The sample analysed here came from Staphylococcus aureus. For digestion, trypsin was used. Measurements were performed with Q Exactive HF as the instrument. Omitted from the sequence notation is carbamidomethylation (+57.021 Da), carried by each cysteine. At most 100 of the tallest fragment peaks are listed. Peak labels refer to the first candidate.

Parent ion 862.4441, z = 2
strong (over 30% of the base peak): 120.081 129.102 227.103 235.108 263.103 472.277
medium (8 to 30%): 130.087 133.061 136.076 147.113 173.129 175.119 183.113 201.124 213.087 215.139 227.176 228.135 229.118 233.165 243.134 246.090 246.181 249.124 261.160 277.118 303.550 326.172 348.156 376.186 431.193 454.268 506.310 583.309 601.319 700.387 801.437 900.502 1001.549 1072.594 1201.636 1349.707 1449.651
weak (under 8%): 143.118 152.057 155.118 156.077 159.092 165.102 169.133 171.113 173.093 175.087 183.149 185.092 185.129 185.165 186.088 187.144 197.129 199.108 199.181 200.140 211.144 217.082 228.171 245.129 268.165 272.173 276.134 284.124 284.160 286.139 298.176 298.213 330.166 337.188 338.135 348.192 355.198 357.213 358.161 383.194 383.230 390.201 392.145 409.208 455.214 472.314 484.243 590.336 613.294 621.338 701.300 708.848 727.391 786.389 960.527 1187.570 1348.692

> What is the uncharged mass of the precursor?
1722.874 Da, calculated as (m/z − 1.00728) × 2.

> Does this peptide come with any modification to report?
No reportable modification.

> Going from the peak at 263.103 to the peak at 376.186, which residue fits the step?
The gap amounts to 113.083; the matching residue is leucine or isoleucine (L/I) at residue mass 113.084.

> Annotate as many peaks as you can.
120.081 -> immonium F, 129.102 -> y1-H2O, 130.087 -> y1-NH3, 147.113 -> y1, 173.093 -> AT internal, 173.129 -> TV-CO internal, 183.113 -> TV-H2O internal, 199.108 -> EP-CO internal, 201.124 -> TV internal, 227.103 -> EP internal, 228.171 -> y2-H2O, 229.118 -> VE internal, 233.165 -> FI-CO internal, 235.108 -> a2, 246.181 -> y2, 249.124 -> FE-CO internal, 261.160 -> FI internal, 263.103 -> b2, 277.118 -> FE internal, 326.172 -> VEP internal, 330.166 -> TVE internal, 348.156 -> FEA internal, 348.192 -> a3, 357.213 -> y3-H2O, 376.186 -> b3, 390.201 -> IFE internal, 454.268 -> y4-H2O, 455.214 -> VEPE internal, 472.277 -> y4, 583.309 -> y5-H2O, 601.319 -> y5, 700.387 -> y6, 801.437 -> y7, 900.502 -> y8, 1001.549 -> y9, 1072.594 -> y10, 1201.636 -> y11, 1348.692 -> y12, 1349.707 -> y12 13C

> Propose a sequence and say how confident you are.
DFIFEATVTVEPEVK, probability 99%

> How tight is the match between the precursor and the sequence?
+1.2 ppm, based on a calculated m/z of 862.4431.